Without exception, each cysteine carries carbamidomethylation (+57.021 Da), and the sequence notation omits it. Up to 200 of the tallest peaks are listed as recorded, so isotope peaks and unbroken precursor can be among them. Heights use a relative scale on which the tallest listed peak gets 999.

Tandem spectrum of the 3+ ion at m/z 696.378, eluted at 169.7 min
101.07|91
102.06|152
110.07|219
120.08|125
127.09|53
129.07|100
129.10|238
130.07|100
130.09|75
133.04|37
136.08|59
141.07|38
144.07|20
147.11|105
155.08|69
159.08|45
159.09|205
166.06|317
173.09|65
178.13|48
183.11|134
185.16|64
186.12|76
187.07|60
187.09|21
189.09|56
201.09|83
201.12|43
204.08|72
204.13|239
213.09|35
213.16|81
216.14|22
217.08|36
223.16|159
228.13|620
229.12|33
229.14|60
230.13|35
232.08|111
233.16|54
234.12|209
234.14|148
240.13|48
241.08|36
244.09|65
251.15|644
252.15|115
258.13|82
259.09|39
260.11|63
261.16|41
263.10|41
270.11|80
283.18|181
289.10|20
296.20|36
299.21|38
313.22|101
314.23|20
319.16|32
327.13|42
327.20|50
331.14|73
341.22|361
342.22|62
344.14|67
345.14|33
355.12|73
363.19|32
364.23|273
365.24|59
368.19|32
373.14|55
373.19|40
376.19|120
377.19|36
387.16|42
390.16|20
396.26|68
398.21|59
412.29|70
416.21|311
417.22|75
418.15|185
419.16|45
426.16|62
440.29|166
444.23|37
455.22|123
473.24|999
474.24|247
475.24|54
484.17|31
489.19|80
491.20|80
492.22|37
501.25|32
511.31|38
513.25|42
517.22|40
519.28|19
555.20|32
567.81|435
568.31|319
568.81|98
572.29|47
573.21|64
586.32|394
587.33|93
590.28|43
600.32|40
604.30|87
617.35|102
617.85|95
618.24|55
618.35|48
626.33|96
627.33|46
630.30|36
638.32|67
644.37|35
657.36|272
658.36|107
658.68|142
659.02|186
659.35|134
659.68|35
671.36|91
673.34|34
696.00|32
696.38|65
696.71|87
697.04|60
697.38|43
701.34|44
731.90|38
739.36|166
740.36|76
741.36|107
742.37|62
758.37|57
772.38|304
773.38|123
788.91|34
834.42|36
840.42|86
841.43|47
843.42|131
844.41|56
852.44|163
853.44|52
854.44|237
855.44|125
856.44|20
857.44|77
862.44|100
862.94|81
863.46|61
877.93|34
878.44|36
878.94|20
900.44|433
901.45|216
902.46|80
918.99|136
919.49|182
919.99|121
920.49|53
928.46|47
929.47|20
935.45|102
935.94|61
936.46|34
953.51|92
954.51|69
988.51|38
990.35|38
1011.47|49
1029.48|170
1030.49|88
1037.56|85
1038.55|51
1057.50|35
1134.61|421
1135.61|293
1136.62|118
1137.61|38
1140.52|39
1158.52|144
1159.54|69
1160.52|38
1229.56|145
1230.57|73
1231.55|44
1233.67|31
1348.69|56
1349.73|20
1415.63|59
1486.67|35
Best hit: IHLFDIDVPGKITFQESK
Conf.: 99%
Mods: none; Calculated monoisotopic mass: 2086.1099 Da; Intensity explained: 44%; From protein: Omega-amidase NIT2 (NIT2, Q9NQR4); Protein positions: 113-130; Precursor neutral mass: 2086.112 Da; Stretches of unproven order: I6-D7, G10-K11, F14-Q15
Labelled peaks:
y4-H2O 473.24
b2 251.15
y10(2+) 567.81
y10 1134.61
y10(2+) iso1 568.31
y10 iso1 1135.61
b3 364.23
y4-H2O iso1 474.24
y1-H2O 129.10
b7 854.44
imm(H) 110.07
y17(3+) iso1 659.02
y16(2+) iso1 919.49
int PGK 283.18
y6 739.36
y7 852.44
a2 223.16
imm(E) 102.06
y2 234.14
y17(3+) 658.68
y16(2+) 918.99
y17(3+) iso2 659.35
imm(F) 120.08
b7 iso1 855.44
y16(2+) iso2 919.99
int LFD 376.19
y10 iso2 1136.62
b2 iso1 252.15
y1 147.11
y11(2+) 617.35
y15(2+) 862.44
y10(2+) iso2 568.81
b5 626.33
y11(2+) iso1 617.85
b8 953.51
imm(Q) 101.07
y9 1037.56
y15(2+) iso1 862.94
y6 iso1 740.36
y1-NH3 130.09
b8 iso1 954.51
int PGKI 396.26
int DID 344.14
y5 638.32
y3-H2O(2+) 173.09
b3 iso1 365.24
y4-H2O iso2 475.24
y16(2+) iso3 920.49
y7 iso1 853.44
y11(2+) iso2 618.35
b5 iso1 627.33
int QES-H2O 327.13
int HLFD 513.25
int GKI 299.21
int LFD iso1 377.19
y17(3+) iso3 659.68
y14(2+) 788.91
int QES 345.14
y3 363.19
y2-H2O 216.14
b7 iso2 856.44
y9(2+) 519.28
Probable second peptide in the scan: GAVLVCAWAEEGADALGPDGK (3+, m/z 696.00): b2 129.07, y2 204.13, b3 228.13, y3 319.16, b4 341.22, y4 416.21, b5 440.29, y6 586.32, b6 600.32, y7 657.36, y8 772.38, y9 843.42, b8 857.44, y10 900.44, b9 928.46, y11 1029.48, y12 1158.52, y13 1229.56, y15 1486.67

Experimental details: Sampled organism(s): Homo sapiens. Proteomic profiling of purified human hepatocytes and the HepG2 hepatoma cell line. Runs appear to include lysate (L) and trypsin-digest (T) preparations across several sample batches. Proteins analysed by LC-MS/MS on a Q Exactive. Conditions of this sample: method: Q Exactive, LC-MS/MS. Enzymatic digestion was performed using trypsin. The technique used to fragment the peptides was HCD.